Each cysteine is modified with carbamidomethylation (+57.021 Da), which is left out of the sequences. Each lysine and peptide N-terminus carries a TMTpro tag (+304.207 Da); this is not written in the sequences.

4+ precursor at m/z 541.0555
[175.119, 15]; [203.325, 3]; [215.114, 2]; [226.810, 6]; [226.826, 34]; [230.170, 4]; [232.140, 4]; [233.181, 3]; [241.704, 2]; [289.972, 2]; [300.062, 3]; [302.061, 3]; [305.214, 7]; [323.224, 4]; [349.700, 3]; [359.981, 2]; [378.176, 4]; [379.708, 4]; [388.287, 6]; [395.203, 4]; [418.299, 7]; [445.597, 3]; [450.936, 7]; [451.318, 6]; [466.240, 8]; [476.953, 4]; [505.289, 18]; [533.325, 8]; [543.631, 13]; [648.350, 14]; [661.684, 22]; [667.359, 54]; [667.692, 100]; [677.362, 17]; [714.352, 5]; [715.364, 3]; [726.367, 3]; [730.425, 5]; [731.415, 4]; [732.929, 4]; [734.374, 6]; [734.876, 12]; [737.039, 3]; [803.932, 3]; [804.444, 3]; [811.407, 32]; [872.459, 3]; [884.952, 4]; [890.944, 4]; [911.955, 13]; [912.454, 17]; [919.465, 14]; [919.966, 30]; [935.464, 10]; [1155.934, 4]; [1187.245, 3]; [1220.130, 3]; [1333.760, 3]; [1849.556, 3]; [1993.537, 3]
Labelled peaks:
- 175.12: y1 +R
- 232.14: y2 +G
- 395.20: y3 +Y
- 466.24: y4 +A
- 714.35: y6 +TF
- 811.41: y7 +P
- 505.29: y10^3 +KNR
- 543.63: y11^3 +D
- 872.46: y12^2 +D
- 418.30: b1 +L
- 533.33: b2 +D
- 648.35: b3 +D
- 450.94: b6^3 +KNR
- 215.11: y2-17
- 378.18: y3-17
- 1333.76: b6-17
- 305.21: cleaved tag
Top candidate: LDDKNRPTFAYGR
Posterior probability: 99%
Chemical formula: C84[13C]14H155N23[15N]4O27; Explained intensity: 26%; Bonds covered: 9 of 12; Order not fixed by the main ion series: K4-R6, T8-F9

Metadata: Peptides were generated by digestion with trypsin. Instrument | Orbitrap Fusion Lumos.